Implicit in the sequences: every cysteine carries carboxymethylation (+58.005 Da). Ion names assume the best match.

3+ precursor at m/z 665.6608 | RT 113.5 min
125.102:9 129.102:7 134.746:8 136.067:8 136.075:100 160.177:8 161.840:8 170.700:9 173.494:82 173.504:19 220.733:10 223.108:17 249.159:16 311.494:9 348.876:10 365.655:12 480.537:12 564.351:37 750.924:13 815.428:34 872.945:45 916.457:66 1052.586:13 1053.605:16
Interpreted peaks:
* 564.351 = y9(2+)
* 815.428 = y13(2+)
* 872.945 = y14(2+) +D
* 916.457 = y15(2+) +S
* 223.108 = a2
* 136.075 = imm(Y)
Peptide: YSDEEEDLRTELNLLR
Est. probability: 0.90
Theoretical neutral mass: 1993.9593 Da
Mass error: +0.7 ppm
Matched intensity: 52%
Backbone bonds with an ion: 4 of 15
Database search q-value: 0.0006
Source protein: Nik-related protein kinase (NRK, Q7Z2Y5)
Precursor neutral mass: 1993.961 Da
Residues whose order the peaks leave open: E4-D7, L8-R16

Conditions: Source species: Homo sapiens. Sample details: material: immortalized podocytes, streptavidin pulldown. Proteins were cut into peptides with trypsin. Mass spectrometer: Orbitrap Fusion.